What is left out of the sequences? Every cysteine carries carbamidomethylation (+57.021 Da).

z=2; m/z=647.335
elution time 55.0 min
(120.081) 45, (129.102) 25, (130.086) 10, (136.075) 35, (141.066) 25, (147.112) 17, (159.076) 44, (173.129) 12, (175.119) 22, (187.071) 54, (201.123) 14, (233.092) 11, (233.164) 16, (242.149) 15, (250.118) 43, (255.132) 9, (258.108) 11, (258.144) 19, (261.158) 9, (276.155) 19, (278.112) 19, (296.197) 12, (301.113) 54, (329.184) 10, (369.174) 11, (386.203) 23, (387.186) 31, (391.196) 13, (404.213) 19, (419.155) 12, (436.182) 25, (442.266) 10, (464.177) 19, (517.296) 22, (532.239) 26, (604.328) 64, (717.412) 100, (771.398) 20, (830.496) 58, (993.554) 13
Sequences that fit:
  GENYILSLQEK (secure)
Modifications: none
Molecular formula: C57H92N14O20
Matched intensity: 79%
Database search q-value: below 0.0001
Source protein: Intraflagellar transport protein 140 homolog (Ift140, E9PY46)
Taxon: Mus musculus
Residues whose order the peaks leave open: G1-E2
Assignments:
129.102 y1-H2O
130.086 y1-NH3
136.075 immonium Y
147.112 y1
159.076 a2
173.129 LS-CO internal
187.071 b2
201.123 LS internal
242.149 LQ internal
250.118 NY-CO internal
258.108 QE internal
258.144 y2-H2O
276.155 y2
278.112 NY internal
301.113 b3
329.184 SLQ internal
386.203 y3-H2O
387.186 y3-NH3
391.196 NYI internal
404.213 y3
436.182 a4
442.266 LSLQ internal
464.177 b4
517.296 y4
604.328 y5
717.412 y6
830.496 y7
993.554 y8

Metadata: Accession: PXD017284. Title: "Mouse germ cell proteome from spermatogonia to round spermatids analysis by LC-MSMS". Sample species: Mus musculus. Peptides were produced with trypsin as the protease. Note that the data were acquired on Q Exactive HF with HCD fragmentation.